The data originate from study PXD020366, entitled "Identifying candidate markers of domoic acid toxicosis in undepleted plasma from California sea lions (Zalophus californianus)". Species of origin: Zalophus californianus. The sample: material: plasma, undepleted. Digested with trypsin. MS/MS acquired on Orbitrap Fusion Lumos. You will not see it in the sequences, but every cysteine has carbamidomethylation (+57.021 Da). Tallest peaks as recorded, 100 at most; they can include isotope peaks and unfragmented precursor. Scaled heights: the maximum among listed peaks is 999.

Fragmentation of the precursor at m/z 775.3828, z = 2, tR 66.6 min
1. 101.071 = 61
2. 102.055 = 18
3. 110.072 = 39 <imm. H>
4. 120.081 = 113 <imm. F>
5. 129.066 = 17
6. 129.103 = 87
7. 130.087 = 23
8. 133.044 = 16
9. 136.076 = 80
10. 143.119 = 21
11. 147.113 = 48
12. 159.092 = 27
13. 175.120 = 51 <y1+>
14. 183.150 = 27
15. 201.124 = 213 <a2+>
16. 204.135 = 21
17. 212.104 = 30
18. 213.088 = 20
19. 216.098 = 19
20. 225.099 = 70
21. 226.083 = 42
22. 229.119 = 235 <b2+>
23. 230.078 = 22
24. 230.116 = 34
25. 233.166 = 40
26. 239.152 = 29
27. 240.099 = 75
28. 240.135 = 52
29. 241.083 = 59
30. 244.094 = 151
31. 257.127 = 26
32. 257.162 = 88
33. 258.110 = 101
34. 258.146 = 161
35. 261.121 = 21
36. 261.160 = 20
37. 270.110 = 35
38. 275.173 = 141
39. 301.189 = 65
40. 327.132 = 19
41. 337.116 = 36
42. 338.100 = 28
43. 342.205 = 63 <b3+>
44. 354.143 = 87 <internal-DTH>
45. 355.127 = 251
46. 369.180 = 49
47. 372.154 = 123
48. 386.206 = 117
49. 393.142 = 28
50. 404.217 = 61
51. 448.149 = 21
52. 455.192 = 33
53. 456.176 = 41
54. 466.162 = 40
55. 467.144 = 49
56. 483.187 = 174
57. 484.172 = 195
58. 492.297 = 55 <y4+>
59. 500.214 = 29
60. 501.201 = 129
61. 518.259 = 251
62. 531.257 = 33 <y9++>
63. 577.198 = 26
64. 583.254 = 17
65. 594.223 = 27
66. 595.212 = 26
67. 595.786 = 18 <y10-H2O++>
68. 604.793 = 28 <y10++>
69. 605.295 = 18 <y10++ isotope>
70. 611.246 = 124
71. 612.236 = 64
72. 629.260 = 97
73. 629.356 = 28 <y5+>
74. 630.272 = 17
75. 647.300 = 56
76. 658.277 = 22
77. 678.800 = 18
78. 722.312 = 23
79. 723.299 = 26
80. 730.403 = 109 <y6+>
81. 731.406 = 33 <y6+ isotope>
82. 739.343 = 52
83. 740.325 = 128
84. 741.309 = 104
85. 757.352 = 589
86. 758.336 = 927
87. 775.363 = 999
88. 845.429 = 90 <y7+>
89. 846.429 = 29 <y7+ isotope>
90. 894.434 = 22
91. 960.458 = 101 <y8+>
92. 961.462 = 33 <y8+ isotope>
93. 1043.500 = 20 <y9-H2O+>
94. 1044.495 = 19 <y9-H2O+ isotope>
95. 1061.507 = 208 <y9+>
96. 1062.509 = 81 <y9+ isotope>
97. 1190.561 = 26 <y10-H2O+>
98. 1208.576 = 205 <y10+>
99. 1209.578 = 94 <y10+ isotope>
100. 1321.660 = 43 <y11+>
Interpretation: DLLFTDDTHGFLR (99%)
Modified residues: none; Calculated mass: 1548.7573 Da; Mass error: -4.0 ppm; Explained intensity: 23%; Cleavages seen: 9 of 12; Protein's organism: Zalophus californianus; Residues the ladder does not order: D1-L2, G10-L12